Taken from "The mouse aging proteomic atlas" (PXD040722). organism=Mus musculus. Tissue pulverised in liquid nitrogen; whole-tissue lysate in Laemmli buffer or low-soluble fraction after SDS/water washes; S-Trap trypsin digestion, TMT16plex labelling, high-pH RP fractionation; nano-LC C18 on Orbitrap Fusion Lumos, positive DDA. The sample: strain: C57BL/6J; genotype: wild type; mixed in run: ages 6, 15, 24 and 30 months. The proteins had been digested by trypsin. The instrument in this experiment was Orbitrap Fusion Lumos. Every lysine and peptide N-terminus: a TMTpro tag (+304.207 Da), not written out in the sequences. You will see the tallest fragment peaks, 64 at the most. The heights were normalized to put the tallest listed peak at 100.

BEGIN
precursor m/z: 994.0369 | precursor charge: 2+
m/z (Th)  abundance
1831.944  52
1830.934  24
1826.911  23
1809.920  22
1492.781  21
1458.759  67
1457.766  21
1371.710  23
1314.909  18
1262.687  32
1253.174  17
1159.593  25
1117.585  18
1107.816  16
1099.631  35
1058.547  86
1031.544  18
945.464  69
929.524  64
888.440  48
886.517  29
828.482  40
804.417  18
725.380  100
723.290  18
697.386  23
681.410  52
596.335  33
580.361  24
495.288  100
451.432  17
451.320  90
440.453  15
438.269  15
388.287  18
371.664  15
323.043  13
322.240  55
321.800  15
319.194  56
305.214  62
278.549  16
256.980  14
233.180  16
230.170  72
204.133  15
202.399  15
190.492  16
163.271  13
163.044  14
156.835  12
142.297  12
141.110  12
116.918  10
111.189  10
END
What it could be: {"W[+3.9949]TEYGLTFTEK": "90%"}
Elemental formula: C80[13C]14H141N15[15N]4O27; Backbone bonds with an ion: 10 of 10; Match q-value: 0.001; Order taken from the database: none
Explained peaks:
305.21,whole tag
451.32,y(1)
495.29,b(1)
580.36,y(2)
596.34,b(2)
681.41,y(3)
697.39,a(3)
725.38,b(3)
828.48,y(4)
888.44,b(4)
929.52,y(5)
945.46,b(5)
1058.55,b(6)
1099.63,y(7)
1159.59,b(7)
1262.69,y(8)
1492.78,y(10)